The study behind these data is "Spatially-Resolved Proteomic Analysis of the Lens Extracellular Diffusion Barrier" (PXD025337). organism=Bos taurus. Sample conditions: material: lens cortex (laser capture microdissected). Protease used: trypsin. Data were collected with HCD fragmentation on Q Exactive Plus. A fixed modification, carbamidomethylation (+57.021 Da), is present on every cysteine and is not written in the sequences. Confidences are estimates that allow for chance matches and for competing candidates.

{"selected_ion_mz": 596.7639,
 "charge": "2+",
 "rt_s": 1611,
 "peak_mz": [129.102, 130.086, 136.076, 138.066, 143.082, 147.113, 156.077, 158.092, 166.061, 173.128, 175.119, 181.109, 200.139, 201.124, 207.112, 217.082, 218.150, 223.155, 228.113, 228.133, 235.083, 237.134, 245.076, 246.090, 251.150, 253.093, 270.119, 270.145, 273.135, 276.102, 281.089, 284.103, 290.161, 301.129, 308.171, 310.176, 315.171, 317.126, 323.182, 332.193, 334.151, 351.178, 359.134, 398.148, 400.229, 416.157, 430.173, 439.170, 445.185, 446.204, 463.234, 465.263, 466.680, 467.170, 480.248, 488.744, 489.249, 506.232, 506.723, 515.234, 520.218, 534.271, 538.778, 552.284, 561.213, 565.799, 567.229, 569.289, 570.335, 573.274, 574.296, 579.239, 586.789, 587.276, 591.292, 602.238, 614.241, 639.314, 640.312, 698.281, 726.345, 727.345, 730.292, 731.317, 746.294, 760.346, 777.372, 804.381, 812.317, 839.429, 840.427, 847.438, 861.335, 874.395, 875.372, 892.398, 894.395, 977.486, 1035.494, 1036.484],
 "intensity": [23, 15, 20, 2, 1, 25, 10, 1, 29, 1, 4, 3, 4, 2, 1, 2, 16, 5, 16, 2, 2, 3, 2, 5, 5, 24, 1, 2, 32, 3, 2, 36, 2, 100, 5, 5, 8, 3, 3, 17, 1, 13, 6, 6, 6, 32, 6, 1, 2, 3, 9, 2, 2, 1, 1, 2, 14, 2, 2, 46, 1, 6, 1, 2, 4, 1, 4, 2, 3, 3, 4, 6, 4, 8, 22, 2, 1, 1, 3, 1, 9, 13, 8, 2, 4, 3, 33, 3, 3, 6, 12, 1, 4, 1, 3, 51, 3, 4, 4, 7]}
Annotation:
301.129 b(2)
892.398 y(8)
515.234 y(9) 2+
777.372 y(7)
416.157 b(3)
273.135 a(2)
147.113 y(1)
253.093 internal HD
129.102 y(1)-H2O
591.292 y(6)
136.076 imm(Y)
332.193 y(3)
218.150 y(2)
130.086 y(1)-NH3
463.234 y(4)
315.171 y(3)-NH3
730.292 b(6)
359.134 internal DWG
398.148 b(3)-H2O
430.173 internal DWGA
534.271 y(5)
246.090 internal MN
861.335 b(7)
200.139 y(2)-H2O
875.372 y(8)-NH3
760.346 y(7)-NH3
446.204 y(4)-NH3
317.126 internal AMN
506.723 y(9)-NH3 2+
602.238 b(4)
201.124 y(2)-NH3
506.232 y(9)-H2O 2+
874.395 y(8)-H2O
439.170 internal HDW
Sequence: YHDWGAMNAK
Chance of being right: 0.99
Other contenders: n/a
Modified residues: none | Chemical formula: C53H73N15O15S | Monoisotopic mass: 1191.5131 Da | Precursor mass error: +0.1 ppm | Explained intensity: 63% | Bonds covered: 9 of 9 | Taxon: Bos taurus | Observed mass: 1191.513 Da